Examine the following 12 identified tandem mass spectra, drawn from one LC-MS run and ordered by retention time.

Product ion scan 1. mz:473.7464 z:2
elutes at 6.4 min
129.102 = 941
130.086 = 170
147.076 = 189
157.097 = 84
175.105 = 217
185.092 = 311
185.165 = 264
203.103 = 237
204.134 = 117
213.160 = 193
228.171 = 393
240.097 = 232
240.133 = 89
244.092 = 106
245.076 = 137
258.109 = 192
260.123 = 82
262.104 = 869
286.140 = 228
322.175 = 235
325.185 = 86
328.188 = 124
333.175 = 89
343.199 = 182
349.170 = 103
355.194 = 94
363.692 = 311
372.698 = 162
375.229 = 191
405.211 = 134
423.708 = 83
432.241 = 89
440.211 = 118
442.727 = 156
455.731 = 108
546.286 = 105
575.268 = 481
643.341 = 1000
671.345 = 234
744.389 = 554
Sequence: TTTPNVEGK (99%)
Peaks accounted for: 643.341 (y6) | 129.102 (y1-H2O) | 744.389 (y7) | 185.092 (b2-H2O) | 363.692 (y7-H2O^2) | 203.103 (b2) | 322.175 (y6^2) | 286.140 (b3-H2O) | 175.105 (a2) | 130.086 (y1-NH3) | 372.698 (y7^2) | 440.211 (internal PNVE) | 204.134 (y2) | 546.286 (y5) | 432.241 (y4) | 333.175 (y3)

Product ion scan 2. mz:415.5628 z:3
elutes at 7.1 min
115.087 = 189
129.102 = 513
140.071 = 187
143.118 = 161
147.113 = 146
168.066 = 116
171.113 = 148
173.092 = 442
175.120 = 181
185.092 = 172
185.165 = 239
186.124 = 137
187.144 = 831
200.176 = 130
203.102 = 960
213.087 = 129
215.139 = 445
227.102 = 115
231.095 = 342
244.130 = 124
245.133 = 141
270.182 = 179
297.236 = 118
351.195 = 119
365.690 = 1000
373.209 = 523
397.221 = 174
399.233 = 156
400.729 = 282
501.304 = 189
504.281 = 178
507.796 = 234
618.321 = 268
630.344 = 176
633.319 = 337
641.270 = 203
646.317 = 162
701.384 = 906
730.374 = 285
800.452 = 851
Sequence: TETLVAEKPEK (99%)
Peaks accounted for: 203.102 (a2) | 701.384 (y6) | 800.452 (y7) | 373.209 (y3) | 129.102 (y1-H2O) | 231.095 (b2) | 400.729 (y7^2) | 507.796 (y9^2) | 501.304 (y4) | 630.344 (y5) | 147.113 (y1) | 213.087 (b2-H2O) | 351.195 (y6^2)

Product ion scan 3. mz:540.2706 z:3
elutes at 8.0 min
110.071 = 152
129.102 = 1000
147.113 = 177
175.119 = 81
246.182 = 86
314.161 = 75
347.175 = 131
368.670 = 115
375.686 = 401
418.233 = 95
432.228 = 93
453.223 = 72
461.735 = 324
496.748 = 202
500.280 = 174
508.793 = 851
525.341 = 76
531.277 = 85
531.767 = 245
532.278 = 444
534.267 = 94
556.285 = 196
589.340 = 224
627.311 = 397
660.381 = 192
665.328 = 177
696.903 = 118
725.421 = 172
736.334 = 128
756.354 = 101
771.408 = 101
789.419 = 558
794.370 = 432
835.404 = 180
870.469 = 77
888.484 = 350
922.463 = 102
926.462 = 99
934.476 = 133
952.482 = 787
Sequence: RNAVDHGIEPPEER (90%)
Peaks accounted for: 375.686 (b7^2) | 627.311 (y5) | 496.748 (b9^2) | 556.285 (b5) | 110.071 (Imm-H) | 347.175 (b6^2) | 756.354 (y6) | 926.462 (y8) | 534.267 (parent-H2O^3) | 432.228 (b8^2) | 175.119 (y1) | 314.161 (y5^2)

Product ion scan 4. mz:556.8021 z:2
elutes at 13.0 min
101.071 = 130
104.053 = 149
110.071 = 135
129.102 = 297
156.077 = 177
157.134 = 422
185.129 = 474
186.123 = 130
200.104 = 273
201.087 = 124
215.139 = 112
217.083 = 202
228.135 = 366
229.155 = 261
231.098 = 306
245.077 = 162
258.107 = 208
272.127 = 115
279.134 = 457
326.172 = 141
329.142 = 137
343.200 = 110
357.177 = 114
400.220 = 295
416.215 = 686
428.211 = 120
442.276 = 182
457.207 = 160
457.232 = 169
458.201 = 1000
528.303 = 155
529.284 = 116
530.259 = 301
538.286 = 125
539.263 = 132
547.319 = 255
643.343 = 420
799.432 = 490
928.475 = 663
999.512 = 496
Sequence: IAEGVLNPGDK (99%)
Peaks accounted for: 416.215 (y4) | 928.475 (y9) | 999.512 (y10) | 799.432 (y8) | 185.129 (b2) | 157.134 (a2) | 643.343 (y6) | 530.259 (y5) | 129.102 (y1-H2O) | 400.220 (y8^2) | 258.107 (internal AEG) | 357.177 (internal AEGV)

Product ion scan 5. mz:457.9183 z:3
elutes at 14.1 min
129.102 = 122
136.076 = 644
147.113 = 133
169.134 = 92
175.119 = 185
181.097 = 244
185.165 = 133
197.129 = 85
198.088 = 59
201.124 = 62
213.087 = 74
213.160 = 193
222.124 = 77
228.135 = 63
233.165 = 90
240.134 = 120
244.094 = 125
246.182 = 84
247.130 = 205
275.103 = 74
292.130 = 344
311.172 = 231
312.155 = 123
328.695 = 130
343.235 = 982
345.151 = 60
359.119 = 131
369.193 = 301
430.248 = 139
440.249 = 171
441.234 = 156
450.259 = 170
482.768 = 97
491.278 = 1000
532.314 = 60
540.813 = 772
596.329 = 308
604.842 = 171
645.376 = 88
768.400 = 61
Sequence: YQVPVEVRPER (99%)
Peaks accounted for: 491.278 (y8^2) | 540.813 (y9^2) | 136.076 (Imm-Y) | 292.130 (b2) | 596.329 (y10-NH3^2) | 175.119 (y1) | 604.842 (y10^2) | 328.695 (y5^2) | 482.768 (y8-NH3^2) | 169.134 (internal VP-CO) | 197.129 (internal VP) | 275.103 (b2-NH3) | 228.135 (internal QV) | 768.400 (y6-NH3)

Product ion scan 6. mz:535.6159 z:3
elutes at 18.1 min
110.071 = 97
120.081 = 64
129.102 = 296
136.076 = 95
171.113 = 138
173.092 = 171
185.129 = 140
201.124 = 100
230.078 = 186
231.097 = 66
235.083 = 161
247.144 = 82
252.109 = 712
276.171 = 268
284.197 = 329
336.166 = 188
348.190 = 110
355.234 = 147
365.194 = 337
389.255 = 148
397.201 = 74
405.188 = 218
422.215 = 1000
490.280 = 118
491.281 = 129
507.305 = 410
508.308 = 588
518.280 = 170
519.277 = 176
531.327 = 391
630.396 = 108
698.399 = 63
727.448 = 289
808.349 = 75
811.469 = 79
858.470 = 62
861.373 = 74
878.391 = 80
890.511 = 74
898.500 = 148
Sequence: DNVEEKYPVGSIVR (90%)
Peaks accounted for: 531.327 (y5) | 727.448 (y7) | 230.078 (b2) | 630.396 (y6) | 136.076 (Imm-Y) | 878.391 (b7) | 890.511 (y8)

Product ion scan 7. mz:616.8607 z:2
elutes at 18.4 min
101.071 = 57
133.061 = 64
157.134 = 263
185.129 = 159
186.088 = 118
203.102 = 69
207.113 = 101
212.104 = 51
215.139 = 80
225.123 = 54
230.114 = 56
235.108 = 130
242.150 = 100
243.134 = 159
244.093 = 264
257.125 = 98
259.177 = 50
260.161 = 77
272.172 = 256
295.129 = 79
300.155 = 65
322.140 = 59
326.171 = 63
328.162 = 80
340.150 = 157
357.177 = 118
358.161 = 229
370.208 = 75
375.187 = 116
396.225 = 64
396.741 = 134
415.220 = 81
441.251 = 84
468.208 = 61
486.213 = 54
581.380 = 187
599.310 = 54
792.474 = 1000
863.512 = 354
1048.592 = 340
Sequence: AIGQAPNPLVPR (99%)
Peaks accounted for: 792.474 (y7) | 863.512 (y8) | 1048.592 (y10) | 157.134 (a2) | 272.172 (y2) | 581.380 (y5) | 185.129 (b2) | 396.741 (y7^2) | 186.088 (internal GQ) | 242.150 (b3) | 257.125 (internal GQA) | 441.251 (b5) | 370.208 (b4) | 101.071 (Imm-Q) | 212.104 (internal PN)

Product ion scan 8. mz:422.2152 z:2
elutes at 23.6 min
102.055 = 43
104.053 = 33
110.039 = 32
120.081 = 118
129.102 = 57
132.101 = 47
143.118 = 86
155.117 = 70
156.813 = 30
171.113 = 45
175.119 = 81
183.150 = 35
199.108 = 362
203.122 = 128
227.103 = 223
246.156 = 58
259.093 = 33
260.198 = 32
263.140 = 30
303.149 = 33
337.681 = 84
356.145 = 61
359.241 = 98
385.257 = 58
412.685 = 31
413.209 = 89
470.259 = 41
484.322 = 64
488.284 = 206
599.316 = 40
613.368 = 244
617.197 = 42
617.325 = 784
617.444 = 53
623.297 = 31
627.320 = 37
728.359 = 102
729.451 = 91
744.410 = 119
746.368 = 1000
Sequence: PEEELAR (99%)
Peaks accounted for: 746.368 (y6) | 617.325 (y5) | 199.108 (a2) | 227.103 (b2) | 488.284 (y4) | 728.359 (y6-H2O) | 359.241 (y3) | 413.209 (parent-H2O^2) | 175.119 (y1) | 356.145 (b3) | 246.156 (y2) | 102.055 (Imm-E) | 599.316 (y5-H2O) | 259.093 (internal EE)

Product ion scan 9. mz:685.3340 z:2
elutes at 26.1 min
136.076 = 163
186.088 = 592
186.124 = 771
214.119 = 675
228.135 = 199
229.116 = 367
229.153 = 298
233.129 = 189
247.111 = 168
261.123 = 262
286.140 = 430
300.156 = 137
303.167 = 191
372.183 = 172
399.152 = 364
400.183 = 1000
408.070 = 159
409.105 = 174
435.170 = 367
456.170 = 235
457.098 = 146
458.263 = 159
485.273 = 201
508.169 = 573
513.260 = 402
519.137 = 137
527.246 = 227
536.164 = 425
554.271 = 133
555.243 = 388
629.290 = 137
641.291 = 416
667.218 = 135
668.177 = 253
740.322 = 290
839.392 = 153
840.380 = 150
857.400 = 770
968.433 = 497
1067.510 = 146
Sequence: NVGEIPDADGVGQV (90%)
Peaks accounted for: 400.183 (b4) | 186.124 (a2) | 857.400 (y9) | 214.119 (b2) | 186.088 (internal GQ) | 968.433 (b10) | 286.140 (y3-NH3) | 555.243 (internal PDADGV) | 229.116 (y2-NH3) | 399.152 (internal PDAD) | 456.170 (internal PDADG) | 228.135 (y2-H2O) | 303.167 (y3) | 839.392 (y9-H2O) | 840.380 (y9-NH3) | 1067.510 (b11) | 300.156 (internal GEI)

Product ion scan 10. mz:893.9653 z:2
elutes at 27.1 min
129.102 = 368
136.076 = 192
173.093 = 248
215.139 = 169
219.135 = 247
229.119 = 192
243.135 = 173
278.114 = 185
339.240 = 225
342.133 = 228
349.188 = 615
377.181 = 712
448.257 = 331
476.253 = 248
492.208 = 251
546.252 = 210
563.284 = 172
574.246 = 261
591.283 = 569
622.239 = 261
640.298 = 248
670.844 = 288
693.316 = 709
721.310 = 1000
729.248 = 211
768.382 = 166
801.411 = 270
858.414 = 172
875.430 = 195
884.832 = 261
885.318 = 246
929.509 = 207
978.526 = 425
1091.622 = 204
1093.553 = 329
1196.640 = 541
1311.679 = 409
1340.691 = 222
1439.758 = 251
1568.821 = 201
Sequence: VGGYVDPLKPEGQVELS (99%)
Peaks accounted for: 377.181 (b4) | 349.188 (a4) | 591.283 (b6) | 1196.640 (y11) | 1311.679 (y12) | 129.102 (a2) | 448.257 (a5) | 670.844 (b13^2) | 801.411 (b8) | 1439.758 (b14) | 476.253 (b5) | 640.298 (internal PEGQVE) | 219.135 (y2) | 339.240 (internal PLK) | 1340.691 (b13) | 929.509 (b9) | 1568.821 (b15) | 136.076 (Imm-Y) | 278.114 (internal GGY) | 563.284 (a6) | 858.414 (y8)

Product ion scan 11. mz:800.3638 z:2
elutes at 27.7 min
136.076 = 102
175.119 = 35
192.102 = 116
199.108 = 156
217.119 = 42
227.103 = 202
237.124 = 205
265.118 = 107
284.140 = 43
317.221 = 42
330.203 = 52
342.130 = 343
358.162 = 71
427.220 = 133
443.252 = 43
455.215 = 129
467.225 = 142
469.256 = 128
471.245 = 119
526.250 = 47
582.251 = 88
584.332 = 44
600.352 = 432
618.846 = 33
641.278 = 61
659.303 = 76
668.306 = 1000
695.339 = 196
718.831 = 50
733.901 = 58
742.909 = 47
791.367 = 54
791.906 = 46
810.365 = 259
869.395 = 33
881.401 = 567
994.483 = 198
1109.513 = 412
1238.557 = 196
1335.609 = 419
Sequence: YTPEDIADLDYER (99%)
Peaks accounted for: 668.306 (y11^2) | 881.401 (y7) | 1335.609 (y11) | 1109.513 (y9) | 342.130 (internal PED) | 810.365 (y6) | 237.124 (a2) | 227.103 (internal PE) | 994.483 (y8) | 1238.557 (y10) | 695.339 (y5) | 199.108 (internal TP) | 467.225 (y3) | 455.215 (internal PEDI) | 265.118 (b2) | 136.076 (Imm-Y) | 582.251 (y4) | 659.303 (y11-H2O^2) | 358.162 (internal EDI) | 641.278 (internal PEDIAD) | 718.831 (y12^2) | 526.250 (internal PEDIA) | 175.119 (y1)

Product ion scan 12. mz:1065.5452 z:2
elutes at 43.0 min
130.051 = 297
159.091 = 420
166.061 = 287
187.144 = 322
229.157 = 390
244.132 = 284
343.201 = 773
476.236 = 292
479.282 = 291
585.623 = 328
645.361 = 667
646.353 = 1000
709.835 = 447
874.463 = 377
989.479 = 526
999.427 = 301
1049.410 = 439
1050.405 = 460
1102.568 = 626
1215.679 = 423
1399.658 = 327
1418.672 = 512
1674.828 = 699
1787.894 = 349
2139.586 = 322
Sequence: TLGAISDEQILDDLGIEEAK (90%)
Peaks accounted for: 646.353 (y6) | 343.201 (b4) | 1674.828 (y15) | 1102.568 (y10) | 989.479 (y9) | 1215.679 (y11) | 874.463 (y8) | 1787.894 (y16) | 187.144 (a2) | 476.236 (y4)

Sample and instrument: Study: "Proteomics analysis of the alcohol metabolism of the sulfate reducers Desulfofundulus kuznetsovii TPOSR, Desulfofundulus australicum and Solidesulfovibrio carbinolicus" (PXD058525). Sample details: organism: Desulfofundulus kuznetsovii; strain: TPOSR; material: cells; genotype: wild type; treatment: electron donor: butanol; dose: 5 mM; medium: sulfate basal medium with cobalt and vitamin B12; time: mid-exponential phase; setting: 55 °C. Protein cleavage by trypsin. Note that the data were acquired on Orbitrap Exploris 480 with HCD fragmentation.